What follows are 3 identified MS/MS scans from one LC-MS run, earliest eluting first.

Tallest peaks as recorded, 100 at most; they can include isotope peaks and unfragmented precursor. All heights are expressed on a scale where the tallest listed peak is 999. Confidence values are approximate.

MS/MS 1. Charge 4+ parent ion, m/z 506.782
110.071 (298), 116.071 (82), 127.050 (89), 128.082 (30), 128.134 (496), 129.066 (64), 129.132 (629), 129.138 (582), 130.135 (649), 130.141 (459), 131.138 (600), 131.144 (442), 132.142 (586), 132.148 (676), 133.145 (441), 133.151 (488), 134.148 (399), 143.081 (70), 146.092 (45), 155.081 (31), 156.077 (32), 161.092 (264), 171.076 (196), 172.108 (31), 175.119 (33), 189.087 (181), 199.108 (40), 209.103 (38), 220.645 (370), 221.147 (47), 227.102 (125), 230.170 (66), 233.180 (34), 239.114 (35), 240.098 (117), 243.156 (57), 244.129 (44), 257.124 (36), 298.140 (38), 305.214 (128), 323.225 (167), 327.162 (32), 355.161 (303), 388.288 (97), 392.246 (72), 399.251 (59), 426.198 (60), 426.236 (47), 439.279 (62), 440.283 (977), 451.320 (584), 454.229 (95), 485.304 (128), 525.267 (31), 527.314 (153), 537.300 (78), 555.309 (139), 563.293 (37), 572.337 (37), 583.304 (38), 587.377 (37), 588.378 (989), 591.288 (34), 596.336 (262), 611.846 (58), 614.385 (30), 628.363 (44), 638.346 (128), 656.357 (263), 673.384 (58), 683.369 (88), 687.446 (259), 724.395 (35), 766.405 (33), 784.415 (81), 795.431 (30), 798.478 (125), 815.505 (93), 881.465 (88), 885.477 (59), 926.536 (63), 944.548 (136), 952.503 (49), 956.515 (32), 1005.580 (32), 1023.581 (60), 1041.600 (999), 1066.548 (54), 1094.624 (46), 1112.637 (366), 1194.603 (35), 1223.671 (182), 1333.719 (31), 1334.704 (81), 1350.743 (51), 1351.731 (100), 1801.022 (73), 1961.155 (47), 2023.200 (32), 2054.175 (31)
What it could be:
- [+304.2071]-TSYQQAPEQVHK[+304.2071] | high
Matched intensity: 70%
Organism: Rattus norvegicus
Peak assignments: 110.071 -> imm(H) | 128.134 -> tag reporter | 129.132 -> tag reporter | 129.138 -> tag reporter | 130.135 -> tag reporter | 130.141 -> tag reporter | 131.138 -> tag reporter | 131.144 -> tag reporter | 132.142 -> tag reporter | 132.148 -> tag reporter | 133.145 -> tag reporter | 133.151 -> tag reporter | 134.148 -> tag reporter | 199.108 -> internal PE-CO | 227.102 -> internal PE | 257.124 -> internal QQ | 298.140 -> internal APE | 305.214 -> tag ion | 355.161 -> internal PEQ | 426.198 -> internal QAPE | 451.320 -> y(1) | 454.229 -> internal PEQV | 588.378 -> y(2) | 591.288 -> internal PEQVH | 611.846 -> y(8)-H2O^2 | 628.363 -> a(3) | 638.346 -> b(3)-H2O | 656.357 -> b(3) | 687.446 -> y(3) | 766.405 -> y(10)^2 | 784.415 -> b(4) | 798.478 -> y(4)-NH3 | 815.505 -> y(4) | 926.536 -> y(5)-H2O | 944.548 -> y(5) | 1023.581 -> y(6)-H2O | 1041.600 -> y(6) | 1094.624 -> y(7)-H2O | 1112.637 -> y(7) | 1223.671 -> y(8)-NH3 | 1350.743 -> y(9)-H2O | 1351.731 -> y(9)-NH3

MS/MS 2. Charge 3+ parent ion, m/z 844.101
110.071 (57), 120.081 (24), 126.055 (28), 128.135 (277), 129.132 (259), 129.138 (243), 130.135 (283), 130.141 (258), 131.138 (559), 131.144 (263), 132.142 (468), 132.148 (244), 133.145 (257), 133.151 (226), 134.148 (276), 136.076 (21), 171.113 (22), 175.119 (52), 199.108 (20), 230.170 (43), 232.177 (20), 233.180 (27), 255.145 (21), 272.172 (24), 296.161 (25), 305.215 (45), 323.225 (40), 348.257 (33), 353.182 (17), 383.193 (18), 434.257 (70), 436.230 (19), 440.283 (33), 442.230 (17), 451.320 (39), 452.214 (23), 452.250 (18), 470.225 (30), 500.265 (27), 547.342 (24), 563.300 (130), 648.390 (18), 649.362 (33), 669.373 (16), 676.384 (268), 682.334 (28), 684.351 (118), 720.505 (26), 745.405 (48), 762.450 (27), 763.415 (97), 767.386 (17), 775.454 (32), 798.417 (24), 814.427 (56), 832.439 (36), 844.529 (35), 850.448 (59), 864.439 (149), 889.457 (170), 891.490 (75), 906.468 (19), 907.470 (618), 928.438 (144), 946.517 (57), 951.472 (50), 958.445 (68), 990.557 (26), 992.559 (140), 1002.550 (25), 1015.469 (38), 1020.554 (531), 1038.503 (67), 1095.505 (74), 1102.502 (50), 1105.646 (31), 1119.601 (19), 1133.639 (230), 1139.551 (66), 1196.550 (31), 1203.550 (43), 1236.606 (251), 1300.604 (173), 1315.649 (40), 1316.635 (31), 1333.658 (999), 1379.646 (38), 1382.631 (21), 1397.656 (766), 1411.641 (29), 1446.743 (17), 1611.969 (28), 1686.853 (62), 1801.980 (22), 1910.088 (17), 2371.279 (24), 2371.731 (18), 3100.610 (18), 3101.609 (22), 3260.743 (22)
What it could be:
- [+304.2071]-EELSSGLLPPTSSPM[+15.9949]PSPMPR | high
Matched intensity: 86%
Organism: Rattus norvegicus
Peak assignments: 128.135 -> tag reporter | 129.132 -> tag reporter | 129.138 -> tag reporter | 130.135 -> tag reporter | 130.141 -> tag reporter | 131.138 -> tag reporter | 131.144 -> tag reporter | 132.142 -> tag reporter | 132.148 -> tag reporter | 133.145 -> tag reporter | 133.151 -> tag reporter | 134.148 -> tag reporter | 171.113 -> internal GL | 175.119 -> y(1) | 199.108 -> internal PT | 255.145 -> y(2)-NH3 | 272.172 -> y(2) | 296.161 -> internal PPT | 305.215 -> tag ion | 383.193 -> internal PPTS | 434.257 -> b(1) | 470.225 -> internal PPTSS | 500.265 -> y(4) | 563.300 -> b(2) | 648.390 -> a(3) | 676.384 -> b(3) | 684.351 -> y(6) | 745.405 -> b(4)-H2O | 763.415 -> b(4) | 767.386 -> y(7)-CH4SO | 832.439 -> b(5)-H2O | 850.448 -> b(5) | 864.439 -> y(8)-CH4SO | 889.457 -> b(6)-H2O | 907.470 -> b(6) | 928.438 -> y(8) | 951.472 -> y(9)-CH4SO | 992.559 -> a(7) | 1002.550 -> b(7)-H2O | 1015.469 -> y(9) | 1020.554 -> b(7) | 1038.503 -> y(10)-CH4SO | 1102.502 -> y(10) | 1105.646 -> a(8) | 1133.639 -> b(8) | 1139.551 -> y(11)-CH4SO | 1203.550 -> y(11) | 1236.606 -> y(12)-CH4SO | 1300.604 -> y(12) | 1333.658 -> y(13)-CH4SO | 1379.646 -> y(13)-H2O | 1397.656 -> y(13) | 1446.743 -> y(14)-CH4SO

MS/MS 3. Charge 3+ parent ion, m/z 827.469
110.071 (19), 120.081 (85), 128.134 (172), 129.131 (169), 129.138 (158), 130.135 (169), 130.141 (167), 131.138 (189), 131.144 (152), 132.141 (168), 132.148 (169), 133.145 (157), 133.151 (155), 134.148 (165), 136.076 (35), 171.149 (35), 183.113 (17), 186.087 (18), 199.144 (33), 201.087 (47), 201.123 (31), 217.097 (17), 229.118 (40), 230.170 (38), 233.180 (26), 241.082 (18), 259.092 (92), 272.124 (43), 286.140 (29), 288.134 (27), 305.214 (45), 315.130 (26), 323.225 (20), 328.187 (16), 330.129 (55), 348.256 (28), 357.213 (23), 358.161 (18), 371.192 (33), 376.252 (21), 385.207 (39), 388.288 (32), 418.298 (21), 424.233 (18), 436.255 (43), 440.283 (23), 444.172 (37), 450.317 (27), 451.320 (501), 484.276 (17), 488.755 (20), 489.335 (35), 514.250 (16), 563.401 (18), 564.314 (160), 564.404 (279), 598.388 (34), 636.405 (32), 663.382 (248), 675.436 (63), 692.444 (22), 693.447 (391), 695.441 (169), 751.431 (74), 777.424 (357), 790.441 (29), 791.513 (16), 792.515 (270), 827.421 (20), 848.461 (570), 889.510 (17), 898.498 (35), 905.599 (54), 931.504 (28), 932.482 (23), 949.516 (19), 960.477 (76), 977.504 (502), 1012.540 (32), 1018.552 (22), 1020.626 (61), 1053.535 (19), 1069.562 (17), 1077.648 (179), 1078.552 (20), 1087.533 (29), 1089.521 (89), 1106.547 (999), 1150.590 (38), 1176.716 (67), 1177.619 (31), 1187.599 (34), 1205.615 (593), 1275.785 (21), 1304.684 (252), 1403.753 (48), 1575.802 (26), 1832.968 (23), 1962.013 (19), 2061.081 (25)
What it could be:
- [+304.2071]-MQVNAEEVVVGDLVEIK[+304.2071] | high
Matched intensity: 87%
Organism: Rattus norvegicus
Peak assignments: 128.134 -> tag reporter | 129.131 -> tag reporter | 129.138 -> tag reporter | 130.135 -> tag reporter | 130.141 -> tag reporter | 131.138 -> tag reporter | 131.144 -> tag reporter | 132.141 -> tag reporter | 132.148 -> tag reporter | 133.145 -> tag reporter | 133.151 -> tag reporter | 134.148 -> tag reporter | 171.149 -> internal VV-CO | 186.087 -> internal NA | 199.144 -> internal VV | 201.087 -> internal AE | 201.123 -> internal EV-CO | 229.118 -> internal EV | 241.082 -> internal EE-H2O | 259.092 -> internal EE | 272.124 -> internal VGD | 286.140 -> internal GDL | 305.214 -> tag ion | 315.130 -> internal NAE | 328.187 -> internal EVV | 330.129 -> internal AEE | 358.161 -> internal EEV | 371.192 -> internal VVGD | 385.207 -> internal VGDL | 436.255 -> b(1) | 444.172 -> internal NAEE | 451.320 -> y(1) | 564.314 -> b(2) | 564.404 -> y(2) | 663.382 -> b(3) | 675.436 -> y(3)-H2O | 693.447 -> y(3) | 777.424 -> b(4) | 792.515 -> y(4) | 848.461 -> b(5) | 905.599 -> y(5) | 960.477 -> b(6)-NH3 | 977.504 -> b(6) | 1020.626 -> y(6) | 1077.648 -> y(7) | 1078.552 -> a(7) | 1089.521 -> b(7)-NH3 | 1106.547 -> b(7) | 1176.716 -> y(8) | 1177.619 -> a(8) | 1187.599 -> b(8)-H2O | 1205.615 -> b(8) | 1275.785 -> y(9) | 1304.684 -> b(9) | 1403.753 -> b(10) | 1575.802 -> b(12)
Likely also present: [+304.2071]-ALFDFNGNDEEDLPFK[+304.2071], 3+, precursor 827.09. Ions: 489.335 -> b(2) | 598.388 -> y(2) | 636.405 -> b(3) | 695.441 -> y(3) | 751.431 -> b(4) | 898.498 -> b(5) | 1012.540 -> b(6) | 1069.562 -> b(7)

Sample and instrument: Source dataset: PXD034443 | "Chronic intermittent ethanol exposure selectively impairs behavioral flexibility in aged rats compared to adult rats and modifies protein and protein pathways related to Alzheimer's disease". The sample originates from Rattus norvegicus. Young adult (8 weeks) and aged (70 weeks) rats received ethanol or water by gavage every other day ten times, then were tested for spatial memory and behavioral flexibility. Hippocampal proteomes and phosphoproteomes were compared between ethanol- and water-treated rats within each age group using TMTpro multiplexing, with one plex per age group fractionated into many runs. The sample: material: hippocampus; time: aged (70 weeks old at start); tmt mix: ethanol gavage and water gavage rats; fraction: 1. The digestion used trypsin. Instrument for these spectra: Q Exactive HF.